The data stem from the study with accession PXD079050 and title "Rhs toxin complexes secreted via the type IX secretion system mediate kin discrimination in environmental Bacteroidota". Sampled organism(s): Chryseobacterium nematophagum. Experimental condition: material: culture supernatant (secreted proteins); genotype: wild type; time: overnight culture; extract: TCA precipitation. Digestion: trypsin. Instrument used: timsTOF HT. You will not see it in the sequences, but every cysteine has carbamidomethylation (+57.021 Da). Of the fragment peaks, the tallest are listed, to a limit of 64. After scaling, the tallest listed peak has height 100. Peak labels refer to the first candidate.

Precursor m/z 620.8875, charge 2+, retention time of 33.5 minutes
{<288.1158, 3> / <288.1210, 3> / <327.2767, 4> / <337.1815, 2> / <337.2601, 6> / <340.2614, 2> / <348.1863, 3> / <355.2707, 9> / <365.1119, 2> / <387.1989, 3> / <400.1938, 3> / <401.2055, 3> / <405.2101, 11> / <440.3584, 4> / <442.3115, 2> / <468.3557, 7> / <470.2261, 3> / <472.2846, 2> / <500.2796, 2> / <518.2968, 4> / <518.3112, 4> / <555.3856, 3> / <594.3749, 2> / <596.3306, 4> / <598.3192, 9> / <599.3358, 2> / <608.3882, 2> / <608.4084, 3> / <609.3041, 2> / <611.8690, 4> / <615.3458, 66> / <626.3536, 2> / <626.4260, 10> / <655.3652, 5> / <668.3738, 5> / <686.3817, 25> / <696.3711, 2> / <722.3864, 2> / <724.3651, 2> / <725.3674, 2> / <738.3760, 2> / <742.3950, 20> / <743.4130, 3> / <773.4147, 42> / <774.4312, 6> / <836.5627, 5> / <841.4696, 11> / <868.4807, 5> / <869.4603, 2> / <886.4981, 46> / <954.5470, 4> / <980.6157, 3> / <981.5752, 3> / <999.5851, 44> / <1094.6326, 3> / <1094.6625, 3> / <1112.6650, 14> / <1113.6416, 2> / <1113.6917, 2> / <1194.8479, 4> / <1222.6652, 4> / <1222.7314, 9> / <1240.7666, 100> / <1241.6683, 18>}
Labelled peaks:
m/z 348.1863: y3+ +SNK
m/z 405.2101: y4+ +G
m/z 518.2968: y5+ +L
m/z 615.3458: y6+ +P
m/z 686.3817: y7+ +A
m/z 773.4147: y8+ +S
m/z 886.4981: y9+ +L
m/z 999.5851: y10+ +I
m/z 1112.6650: y11+ +L
m/z 355.2707: b3+ +KLI
m/z 468.3557: b4+ +L
m/z 555.3856: b5+ +S
m/z 626.4260: b6+ +A
m/z 836.5627: b8+ +PL
m/z 980.6157: b10+ +GS
m/z 1094.6625: b11+ +N
m/z 387.1989: y4-H2O+
m/z 500.2796: y5-H2O+
m/z 598.3192: y6-NH3+
m/z 668.3738: y7-H2O+
m/z 868.4807: y9-H2O+
m/z 981.5752: y10-H2O+
m/z 337.2601: b3-H2O+
m/z 608.4084: b6-H2O+
m/z 327.2767: a3+
m/z 440.3584: a4+
m/z 1240.7666: p+
m/z 340.2614: int. LIL
Suggested sequence: KLILSAPLGSNK (prob. 99%)
Modified residues: none
Theoretical neutral mass: 1239.7551 Da
Precursor error: +4.3 ppm
Explained intensity: 75%
Cleavages seen: 11 of 11
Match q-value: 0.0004
Protein: T9SS C-terminal target domain-containing protein (D1632_17685, A0A3M7L5X6)
Position in protein: 236-247
Species: Chryseobacterium nematophagum
Precursor neutral mass: 1239.760 Da
Residues the ladder does not order: none